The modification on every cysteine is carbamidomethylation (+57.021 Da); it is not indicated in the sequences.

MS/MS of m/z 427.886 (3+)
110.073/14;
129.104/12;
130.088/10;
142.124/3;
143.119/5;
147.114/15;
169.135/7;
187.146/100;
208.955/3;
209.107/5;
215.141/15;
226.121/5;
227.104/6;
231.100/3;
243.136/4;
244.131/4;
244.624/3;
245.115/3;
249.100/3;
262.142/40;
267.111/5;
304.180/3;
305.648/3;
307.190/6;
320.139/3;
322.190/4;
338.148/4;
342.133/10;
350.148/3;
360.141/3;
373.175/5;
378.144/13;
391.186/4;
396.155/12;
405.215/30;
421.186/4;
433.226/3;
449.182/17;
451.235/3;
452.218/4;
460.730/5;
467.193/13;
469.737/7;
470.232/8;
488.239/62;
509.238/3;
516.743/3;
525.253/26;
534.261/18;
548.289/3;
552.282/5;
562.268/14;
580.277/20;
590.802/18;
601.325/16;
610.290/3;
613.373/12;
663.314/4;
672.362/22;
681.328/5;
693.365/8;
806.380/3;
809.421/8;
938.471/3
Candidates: {"TLEEHALPEDK": "99%"}
Molecular formula: C55H88N14O21
Explained intensity: 80%
From protein: Pseudouridylate synthase TRUB1 (TRUB1, Q8WWH5)
Observed mass: 1280.636 Da
Residues the ladder does not order: none
Peaks accounted for: 110.073 imm H, 129.104 y1-H2O, 130.088 y1-NH3, 147.114 y1, 187.146 a2, 209.107 int(HA), 215.141 b2, 227.104 int(PE), 243.136 int(LE), 244.131 y2-H2O, 244.624 y4++, 245.115 y2-NH3, 249.100 int(EH-H2O), 262.142 y2, 267.111 int(EH), 305.648 b5++, 320.139 int(EHA-H2O), 322.190 int(HAL), 338.148 int(EHA), 342.133 int(PED), 373.175 y3-H2O, 378.144 int(EEH-H2O), 391.186 y3, 396.155 int(EEH), 405.215 y7++, 451.235 int(EHAL), 460.730 y8-H2O++, 467.193 int(EEHA), 469.737 y8++, 470.232 y4-H2O, 488.239 y4, 509.238 int(LEEH), 525.253 y9-H2O++, 534.261 y9++, 590.802 y10++, 601.325 y5, 610.290 b5, 663.314 b6-H2O, 672.362 y6, 681.328 b6, 809.421 y7, 938.471 y8

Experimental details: In terms of species, the sample is from Homo sapiens. The experiment used HCD for fragmentation.